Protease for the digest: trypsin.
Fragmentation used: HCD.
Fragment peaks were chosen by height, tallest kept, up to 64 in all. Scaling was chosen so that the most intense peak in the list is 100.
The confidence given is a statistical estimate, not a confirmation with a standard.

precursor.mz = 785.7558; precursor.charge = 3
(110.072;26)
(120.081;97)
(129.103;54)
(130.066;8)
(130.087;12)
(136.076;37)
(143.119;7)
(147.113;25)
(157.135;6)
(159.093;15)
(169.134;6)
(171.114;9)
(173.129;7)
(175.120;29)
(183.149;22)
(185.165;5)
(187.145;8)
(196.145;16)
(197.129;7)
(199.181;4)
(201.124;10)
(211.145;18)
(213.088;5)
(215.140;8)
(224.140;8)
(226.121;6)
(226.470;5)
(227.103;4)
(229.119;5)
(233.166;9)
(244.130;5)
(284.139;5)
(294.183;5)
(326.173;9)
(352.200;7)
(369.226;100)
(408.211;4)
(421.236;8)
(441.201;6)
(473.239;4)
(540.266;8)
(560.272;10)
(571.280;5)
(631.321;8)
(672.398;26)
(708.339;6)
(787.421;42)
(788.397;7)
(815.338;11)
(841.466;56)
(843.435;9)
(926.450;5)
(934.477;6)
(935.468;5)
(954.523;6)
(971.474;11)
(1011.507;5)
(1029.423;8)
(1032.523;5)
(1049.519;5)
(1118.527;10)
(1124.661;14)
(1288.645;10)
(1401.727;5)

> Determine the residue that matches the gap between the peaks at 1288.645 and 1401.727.
A residue mass of 113.084, that of leucine or isoleucine (L/I), matches the observed gap of 113.082.

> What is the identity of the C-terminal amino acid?
Arginine, R.

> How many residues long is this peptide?
It contains 21 residues.

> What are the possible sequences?
KESTGGPWQFIGLLPLFDPPR
Conf.: very high
Other possibilities: none

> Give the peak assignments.
175.120 [y1], 369.226 [y3], 631.321 [y5], 841.466 [y7], 421.236 [y7(2+)], 1124.661 [y10], 560.272 [b6], 971.474 [b9], 1118.527 [b10], 1288.645 [b12], 1401.727 [b13], 352.200 [y3-NH3], 143.119 [int IG-CO], 171.114 [int IG], 183.149 [int LP-CO], 211.145 [int LP], 213.088 [int DP], 284.139 [int PW], 473.239 [int PLFD], 120.081 [imm F], 159.093 [imm W]

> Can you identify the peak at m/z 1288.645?
The peak at m/z 1288.645 is assigned to b12, which represents the first 12 residues (KESTGGPWQFIG), charge 1+.

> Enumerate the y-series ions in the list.
y1, y3, y5, y7 and y10.

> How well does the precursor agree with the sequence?
Taking 785.7547 as the calculated m/z, the error equals +1.4 ppm.